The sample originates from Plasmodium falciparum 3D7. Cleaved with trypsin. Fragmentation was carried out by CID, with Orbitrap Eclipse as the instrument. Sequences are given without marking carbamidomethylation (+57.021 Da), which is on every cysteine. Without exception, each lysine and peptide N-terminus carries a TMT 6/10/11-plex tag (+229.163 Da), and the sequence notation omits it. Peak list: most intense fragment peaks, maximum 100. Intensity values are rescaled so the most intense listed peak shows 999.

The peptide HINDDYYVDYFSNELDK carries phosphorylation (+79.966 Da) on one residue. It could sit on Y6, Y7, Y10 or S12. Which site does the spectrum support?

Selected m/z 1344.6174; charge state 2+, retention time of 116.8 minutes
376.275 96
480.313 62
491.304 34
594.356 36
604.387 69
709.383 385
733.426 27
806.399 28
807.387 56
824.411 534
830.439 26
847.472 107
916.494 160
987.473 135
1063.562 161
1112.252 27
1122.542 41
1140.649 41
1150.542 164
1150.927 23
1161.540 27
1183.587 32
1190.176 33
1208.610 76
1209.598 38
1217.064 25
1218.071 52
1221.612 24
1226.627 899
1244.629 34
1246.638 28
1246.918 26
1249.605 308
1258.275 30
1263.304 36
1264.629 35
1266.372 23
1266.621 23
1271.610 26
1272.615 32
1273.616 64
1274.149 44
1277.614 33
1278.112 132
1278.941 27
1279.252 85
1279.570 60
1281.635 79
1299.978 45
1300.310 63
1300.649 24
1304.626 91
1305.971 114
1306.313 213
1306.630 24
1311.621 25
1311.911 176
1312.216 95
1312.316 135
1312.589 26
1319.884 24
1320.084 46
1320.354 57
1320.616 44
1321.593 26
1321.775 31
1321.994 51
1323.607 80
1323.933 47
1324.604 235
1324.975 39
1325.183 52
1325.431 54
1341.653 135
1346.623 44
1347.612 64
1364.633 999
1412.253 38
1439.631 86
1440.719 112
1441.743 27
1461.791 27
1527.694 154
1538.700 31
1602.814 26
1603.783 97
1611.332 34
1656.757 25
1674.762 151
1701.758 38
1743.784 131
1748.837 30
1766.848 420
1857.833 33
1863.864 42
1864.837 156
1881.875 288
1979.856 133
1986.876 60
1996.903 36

ion(s): y7+ at 1161.540, b10+ at 1527.694 and b11+ at 1674.762 | fits: S12 | does not fit: Y10. b8+ at 1249.605, y8+ at 1324.604 and b9+ at 1364.633 will fit S12 but will not fit Y7. b8+ at 1249.605, y8+ at 1324.604 and b9+ at 1364.633 will fit S12 but will not fit Y6. S12 carries the modification: HINDDYYVDYFS(ph)NELDK.

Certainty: 0.99
What each peak is: 376.28: y1+, 480.31: b2+, 491.30: y2+, 594.36: b3+, 604.39: y3+, 709.38: b4+, 733.43: y4+, 806.40: b5-H2O+, 807.39: b5-NH3+, 824.41: b5+, 830.44: y5-NH3+, 847.47: y5+, 916.49: y6-H3PO4+, 987.47: b6+, 1063.56: y7-H3PO4+, 1122.54: a7+, 1150.54: b7+, 1161.54: y7+, 1221.61: a8+, 1226.63: y8-H3PO4+, 1249.61: b8+, 1324.60: y8+, 1341.65: y9-H3PO4+, 1346.62: b9-H2O+, 1347.61: b9-NH3+, 1364.63: b9+, 1439.63: y9+, 1440.72: y10-H3PO4+, 1527.69: b10+, 1538.70: y10+, 1603.78: y11-H3PO4+, 1656.76: b11-H2O+, 1674.76: b11+, 1701.76: y11+, 1743.78: b12-H3PO4+, 1766.85: y12-H3PO4+, 1857.83: b13-H3PO4+, 1864.84: y12+, 1881.88: y13-H3PO4+, 1979.86: y13+, 1986.88: b14-H3PO4+, 1996.90: y14-H3PO4+